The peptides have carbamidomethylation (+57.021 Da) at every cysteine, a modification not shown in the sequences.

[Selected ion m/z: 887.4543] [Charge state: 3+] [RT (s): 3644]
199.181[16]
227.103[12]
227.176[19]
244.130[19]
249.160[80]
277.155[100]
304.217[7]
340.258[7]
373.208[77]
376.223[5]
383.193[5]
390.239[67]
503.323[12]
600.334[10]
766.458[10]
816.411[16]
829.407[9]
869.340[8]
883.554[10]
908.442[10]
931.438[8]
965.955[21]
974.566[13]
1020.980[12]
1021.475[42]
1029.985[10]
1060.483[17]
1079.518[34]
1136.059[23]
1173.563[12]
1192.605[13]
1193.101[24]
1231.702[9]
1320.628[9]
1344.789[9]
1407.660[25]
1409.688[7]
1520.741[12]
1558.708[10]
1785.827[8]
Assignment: YLLLVQN[Deamidated]GTHLSFLEDTDNLPEK - 98%
Formula: C120H186N28O40
Theoretical neutral mass: 2659.3381 Da
Bonds covered: 17 of 22
Precursor neutral mass: 2659.341 Da
Assigned peaks:
199.181 int LL-CO
227.103 int PE
227.176 int LL
249.160 a2
277.155 b2
340.258 int LLL
373.208 y3
390.239 b3
503.323 b4
600.334 y5
816.411 y7
829.407 y14++
908.442 y16++
931.438 y8
965.955 y17++
1020.980 y18-H2O++
1021.475 y18-NH3++
1029.985 y18++
1060.483 y9
1079.518 y19++
1136.059 y20++
1173.563 y10
1192.605 y21++
1193.101 b21++
1320.628 y11
1407.660 y12
1520.741 y13

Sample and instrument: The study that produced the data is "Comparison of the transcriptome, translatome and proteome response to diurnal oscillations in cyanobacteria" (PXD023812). This one is from Synechocystis sp. PCC 6803 substr. GT-I. Sample details: strain: PCC 6803 substrain GT-I; material: cells; medium: BG-11; setting: turbidostat photobioreactor, artificial day-night light regime, 7% CO2. Proteolysis: trypsin. Instrument and fragmentation method: Q Exactive HF, HCD.